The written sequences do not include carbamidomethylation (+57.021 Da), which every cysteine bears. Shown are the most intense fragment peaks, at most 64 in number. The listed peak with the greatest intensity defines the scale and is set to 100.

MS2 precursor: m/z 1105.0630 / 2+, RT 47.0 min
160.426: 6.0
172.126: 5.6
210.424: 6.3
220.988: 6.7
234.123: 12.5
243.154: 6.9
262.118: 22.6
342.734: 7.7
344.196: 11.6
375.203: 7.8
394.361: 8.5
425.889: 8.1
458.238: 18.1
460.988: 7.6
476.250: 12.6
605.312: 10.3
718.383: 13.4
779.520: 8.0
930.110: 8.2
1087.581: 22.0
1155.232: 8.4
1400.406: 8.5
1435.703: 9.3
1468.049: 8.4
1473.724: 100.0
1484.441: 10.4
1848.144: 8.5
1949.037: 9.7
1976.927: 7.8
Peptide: NFLTFIPSSDQQIVTSQQR
Assignment confidence: fairly confident, 90%
Modified residues: none | Precursor error: -2.7 ppm | Matched intensity: 57% | Backbone bonds with an ion: 6 of 18 | Source protein: Uncharacterized protein (Fjoh_2067, A5FI73) | Location: 468-486 | Neutral mass: 2208.111 Da
Assignments: 718.383 y6, 1087.581 y9, 1473.724 y13, 262.118 b2, 375.203 b3, 476.250 b4, 458.238 b4-H2O, 605.312 b5-H2O, 234.123 a2

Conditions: Sample species: Flavobacterium johnsoniae UW101. Recorded for this sample: strain: UW101; extract: SDS-PAGE gel bands, trypsin digest. Protease used: trypsin. Instrument used: Orbitrap Fusion Lumos.